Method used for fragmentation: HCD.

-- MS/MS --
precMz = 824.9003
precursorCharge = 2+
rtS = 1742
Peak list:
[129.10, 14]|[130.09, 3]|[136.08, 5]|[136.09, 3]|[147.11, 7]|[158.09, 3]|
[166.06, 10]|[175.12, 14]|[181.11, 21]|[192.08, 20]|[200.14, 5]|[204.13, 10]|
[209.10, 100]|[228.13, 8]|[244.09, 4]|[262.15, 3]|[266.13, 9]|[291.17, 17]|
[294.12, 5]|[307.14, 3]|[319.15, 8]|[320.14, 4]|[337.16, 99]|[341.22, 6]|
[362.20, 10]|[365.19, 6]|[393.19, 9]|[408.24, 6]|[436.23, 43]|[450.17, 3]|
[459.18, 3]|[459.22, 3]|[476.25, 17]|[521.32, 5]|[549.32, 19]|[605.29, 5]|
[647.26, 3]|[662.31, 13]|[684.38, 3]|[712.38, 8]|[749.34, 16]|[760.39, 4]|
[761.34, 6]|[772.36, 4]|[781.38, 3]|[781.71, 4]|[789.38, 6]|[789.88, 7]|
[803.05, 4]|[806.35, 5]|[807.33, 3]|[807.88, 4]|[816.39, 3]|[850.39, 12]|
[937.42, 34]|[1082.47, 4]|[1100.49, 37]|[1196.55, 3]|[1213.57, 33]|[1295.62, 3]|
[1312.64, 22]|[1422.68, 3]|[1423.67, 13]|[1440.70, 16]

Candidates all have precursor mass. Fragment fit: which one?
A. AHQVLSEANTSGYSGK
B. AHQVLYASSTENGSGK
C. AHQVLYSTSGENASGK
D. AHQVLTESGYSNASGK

C.

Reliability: 99%
Labelled peaks:
b2	209.10
b3	337.16
b4	436.23
y11	1100.49
y10	937.42
y12	1213.57
y13	1312.64
a2	181.11
b5	549.32
y3	291.17
y5	476.25
y14	1440.70
y8	749.34
y1-H2O	129.10
y14-NH3	1423.67
y7	662.31
y9	850.39
y4	362.20
y2	204.13
int HQ	266.13
int QV	228.13
b3-H2O	319.15
b6	712.38
y1	147.11
y15 2+ isotope	789.88
a4	408.24
y15 2+	789.38
int QVL	341.22
int HQV	365.19
imm(Y)	136.08
int QV-CO	200.14
y6	605.29
a5	521.32
int EN	244.09
y11-H2O	1082.47
b3-NH3	320.14
y1-NH3	130.09
a6	684.38
y5-NH3	459.22
y14-H2O	1422.68
y12-NH3	1196.55
prec-NH3 2+	816.39
y13-NH3	1295.62